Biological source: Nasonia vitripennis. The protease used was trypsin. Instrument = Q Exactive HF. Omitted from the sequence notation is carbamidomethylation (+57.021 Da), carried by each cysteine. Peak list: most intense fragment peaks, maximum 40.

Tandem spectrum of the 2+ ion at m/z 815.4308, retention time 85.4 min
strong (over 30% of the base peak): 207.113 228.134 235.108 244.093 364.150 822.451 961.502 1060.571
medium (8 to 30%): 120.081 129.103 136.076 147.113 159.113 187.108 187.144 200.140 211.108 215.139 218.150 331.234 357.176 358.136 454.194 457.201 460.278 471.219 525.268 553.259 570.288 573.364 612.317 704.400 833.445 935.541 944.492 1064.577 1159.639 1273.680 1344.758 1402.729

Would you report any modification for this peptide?
No, there is none to report.

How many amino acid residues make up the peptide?
Its length is 14 residues.

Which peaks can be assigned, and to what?
y1 at 147.11, y2 at 218.15, y3 at 331.23, y4 at 460.28, y5 at 573.36, y6 at 704.40, y7 at 833.45, y8 at 961.50, y9 at 1060.57, y10 at 1159.64, y11 at 1273.68, y12 at 1402.73, b2 at 228.13, b3 at 357.18, b4 at 471.22, b5 at 570.29, y1-18 at 129.10, b2-17 at 211.11, b4-17 at 454.19, b5-17 at 553.26, a2 at 200.14, internal NE at 244.09, internal NEN at 358.14, internal NENV at 457.20

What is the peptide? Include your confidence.
LNENVVQEMLELAK
How sure: firm